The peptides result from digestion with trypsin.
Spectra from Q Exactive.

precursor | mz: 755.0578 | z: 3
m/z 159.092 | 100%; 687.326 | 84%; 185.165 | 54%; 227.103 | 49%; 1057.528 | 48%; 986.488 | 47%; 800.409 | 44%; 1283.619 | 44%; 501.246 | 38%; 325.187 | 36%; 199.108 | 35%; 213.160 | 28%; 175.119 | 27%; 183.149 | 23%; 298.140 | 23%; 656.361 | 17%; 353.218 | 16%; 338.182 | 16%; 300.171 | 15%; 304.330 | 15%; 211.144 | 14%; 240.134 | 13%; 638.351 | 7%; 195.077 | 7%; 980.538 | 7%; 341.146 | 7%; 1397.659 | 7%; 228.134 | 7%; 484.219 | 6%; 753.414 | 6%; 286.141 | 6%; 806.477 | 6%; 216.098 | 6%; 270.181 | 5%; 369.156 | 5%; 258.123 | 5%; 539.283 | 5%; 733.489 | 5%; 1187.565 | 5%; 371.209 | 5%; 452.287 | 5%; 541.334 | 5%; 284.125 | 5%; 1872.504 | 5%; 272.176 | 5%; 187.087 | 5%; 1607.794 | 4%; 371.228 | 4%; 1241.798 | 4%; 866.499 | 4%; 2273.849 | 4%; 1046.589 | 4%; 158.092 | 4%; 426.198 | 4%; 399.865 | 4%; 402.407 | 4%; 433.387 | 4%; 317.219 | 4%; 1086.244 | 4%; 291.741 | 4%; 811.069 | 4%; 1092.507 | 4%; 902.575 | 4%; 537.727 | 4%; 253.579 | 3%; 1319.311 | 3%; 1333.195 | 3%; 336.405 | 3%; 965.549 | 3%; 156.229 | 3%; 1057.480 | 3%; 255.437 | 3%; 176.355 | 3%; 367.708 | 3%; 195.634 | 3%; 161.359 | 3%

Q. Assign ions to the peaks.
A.
175.12  y1+ +R
338.18  y2+ +Y
501.25  y3+ +Y
687.33  y4+ +W
800.41  y5+ +L
986.49  y6+ +W
1057.53  y7+ +A
1283.62  y9+ +PE
1397.66  y10+ +N
1607.79  y12+ +PI
213.16  b2+ +VL
270.18  b3+ +G
371.23  b4+ +T
656.36  b7+ +VGE
753.41  b8+ +P
866.50  b9+ +I
980.54  b10+ +N
158.09  y1-NH3+
484.22  y3-NH3+
353.22  b4-H2O+
452.29  b5-H2O+
638.35  b7-H2O+
185.17  a2+
183.15  int. PI-CO
199.11  int. EP-CO
211.14  int. PI
227.10  int. EP
228.13  int. IN
258.12  int. AW
272.18  int. WL-CO
284.13  int. GEP
286.14  int. VGE
298.14  int. PEA
300.17  int. WL
325.19  int. PIN
341.15  int. NPE
371.21  int. AWL
159.09  W immonium

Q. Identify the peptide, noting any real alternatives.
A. VLGTVGEPINPEAWLWYYR
Assignment confidence: very strong, 99%

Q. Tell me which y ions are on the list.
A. y1, y2, y3, y4, y5, y6, y7, y9, y10 and y12.

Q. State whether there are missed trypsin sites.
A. There are none.

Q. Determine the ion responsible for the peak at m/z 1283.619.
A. m/z: 1283.619 | Ion: y9+ | Description: the last 9 residues (PEAWLWYYR), charge 1+

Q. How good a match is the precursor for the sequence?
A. theoretical_mz=755.0564; error=+1.9 ppm.